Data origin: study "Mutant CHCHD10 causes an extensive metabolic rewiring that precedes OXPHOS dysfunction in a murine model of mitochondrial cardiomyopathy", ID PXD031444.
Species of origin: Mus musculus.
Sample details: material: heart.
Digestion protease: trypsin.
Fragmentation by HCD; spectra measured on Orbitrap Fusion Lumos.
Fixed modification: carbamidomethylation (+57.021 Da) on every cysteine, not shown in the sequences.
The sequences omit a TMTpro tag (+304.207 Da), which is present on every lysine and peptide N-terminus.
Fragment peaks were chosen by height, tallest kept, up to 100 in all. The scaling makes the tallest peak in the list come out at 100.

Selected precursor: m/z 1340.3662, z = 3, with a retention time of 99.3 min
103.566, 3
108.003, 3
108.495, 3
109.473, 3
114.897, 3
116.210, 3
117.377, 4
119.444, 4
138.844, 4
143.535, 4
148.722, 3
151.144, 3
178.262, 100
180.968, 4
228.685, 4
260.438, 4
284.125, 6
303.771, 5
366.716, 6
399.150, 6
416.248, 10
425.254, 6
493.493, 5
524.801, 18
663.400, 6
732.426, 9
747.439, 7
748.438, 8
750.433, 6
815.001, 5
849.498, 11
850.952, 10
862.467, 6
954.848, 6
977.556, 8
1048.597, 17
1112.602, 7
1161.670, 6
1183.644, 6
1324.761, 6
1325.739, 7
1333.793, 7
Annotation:
y7 747.439
y8 862.467
y10 1112.602
y11 1183.644
y16++ 850.952
b4 663.400
b5 750.433
b6 849.498
b7 977.556
b8 1048.597
b9 1161.670
b10 1324.761
b5-H2O 732.426
internal PAD 284.125
internal PADD 399.150
Candidate sequences:
* GSITSVQAIYVPADDLTDPAPATTFAHLDATTVLSR | 0.90
Modified residues: only the fixed ones
Theoretical neutral mass: 4018.0860 Da
Error: -2.3 ppm
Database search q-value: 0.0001
Protein: ATP synthase F(1) complex catalytic subunit beta, mitochondrial (Atp5f1b, P56480)
Position in protein: 352-387
Neutral mass: 4018.077 Da
Residues whose order the peaks leave open: G1-T4, V11-A20, P21-F25, H27-L28, A30-R36